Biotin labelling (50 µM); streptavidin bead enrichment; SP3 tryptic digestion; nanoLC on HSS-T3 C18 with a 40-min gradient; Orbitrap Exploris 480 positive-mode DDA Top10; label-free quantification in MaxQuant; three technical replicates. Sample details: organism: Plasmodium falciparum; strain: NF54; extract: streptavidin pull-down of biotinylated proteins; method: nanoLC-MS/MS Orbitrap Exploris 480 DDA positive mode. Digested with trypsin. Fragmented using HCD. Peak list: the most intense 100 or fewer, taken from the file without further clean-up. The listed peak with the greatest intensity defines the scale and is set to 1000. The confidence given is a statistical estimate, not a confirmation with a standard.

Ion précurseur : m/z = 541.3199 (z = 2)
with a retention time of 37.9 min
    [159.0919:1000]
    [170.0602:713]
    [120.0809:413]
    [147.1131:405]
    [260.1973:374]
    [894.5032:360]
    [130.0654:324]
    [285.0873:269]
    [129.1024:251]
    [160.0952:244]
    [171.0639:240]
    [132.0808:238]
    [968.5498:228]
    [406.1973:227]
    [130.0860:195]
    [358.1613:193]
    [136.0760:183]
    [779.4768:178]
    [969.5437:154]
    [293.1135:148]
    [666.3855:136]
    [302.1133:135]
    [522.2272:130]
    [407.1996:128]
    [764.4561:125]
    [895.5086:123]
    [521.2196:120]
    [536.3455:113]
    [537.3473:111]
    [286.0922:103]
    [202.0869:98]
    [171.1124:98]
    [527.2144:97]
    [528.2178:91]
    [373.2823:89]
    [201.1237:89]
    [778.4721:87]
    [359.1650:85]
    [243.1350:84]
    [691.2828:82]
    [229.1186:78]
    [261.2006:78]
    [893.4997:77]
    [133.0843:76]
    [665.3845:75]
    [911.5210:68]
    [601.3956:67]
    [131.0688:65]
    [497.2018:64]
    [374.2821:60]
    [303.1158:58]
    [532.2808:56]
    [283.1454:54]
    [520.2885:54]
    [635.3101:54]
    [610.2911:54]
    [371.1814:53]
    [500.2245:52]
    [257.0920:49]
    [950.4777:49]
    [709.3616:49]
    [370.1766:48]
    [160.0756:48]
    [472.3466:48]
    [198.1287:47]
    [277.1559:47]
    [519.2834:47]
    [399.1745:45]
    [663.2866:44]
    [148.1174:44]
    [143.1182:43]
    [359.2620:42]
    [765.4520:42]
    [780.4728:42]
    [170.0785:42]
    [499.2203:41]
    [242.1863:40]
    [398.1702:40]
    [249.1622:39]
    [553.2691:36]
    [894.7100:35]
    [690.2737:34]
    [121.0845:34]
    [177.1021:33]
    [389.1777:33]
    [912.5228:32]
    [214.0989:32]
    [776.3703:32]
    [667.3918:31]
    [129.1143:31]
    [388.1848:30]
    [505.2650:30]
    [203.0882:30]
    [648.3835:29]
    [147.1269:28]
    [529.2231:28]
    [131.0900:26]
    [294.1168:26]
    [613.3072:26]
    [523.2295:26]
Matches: {"IGFYELVLK": "secure"}
Chemical formula: C54H84N10O13 | Calculated monoisotopic mass: 1080.6219 Da | Precursor error: +3.1 ppm | Matched intensity: 35% | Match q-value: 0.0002 | Measured neutral mass: 1080.625 Da | Order not fixed by the main ion series: none
Fragment matches: imm(F) (120.0809), y1 (147.1131), y2 (260.1973), y7-NH3 (894.5032), y1-H2O (129.1024), y8 (968.5498), YEL internal (406.1973), y1-NH3 (130.0860), imm(Y) (136.0760), YEL internal 13C (407.1996), y6 (764.4561), y7-NH3 13C (895.5086), b2 (171.1124), y2 13C (261.2006), y7-H2O (893.4997), y7 (911.5210), y5 (601.3956), GFYE internal (497.2018), b5 (610.2911), y4 (472.3466), y1 13C (148.1174), a2 (143.1182), y3 (359.2620), y2-H2O (242.1863), FYEL internal (553.2691), imm(F) 13C (121.0845), y7 13C (912.5228), YEL-H2O internal (388.1848), YELV internal (505.2650), y1-NH3 13C (131.0900)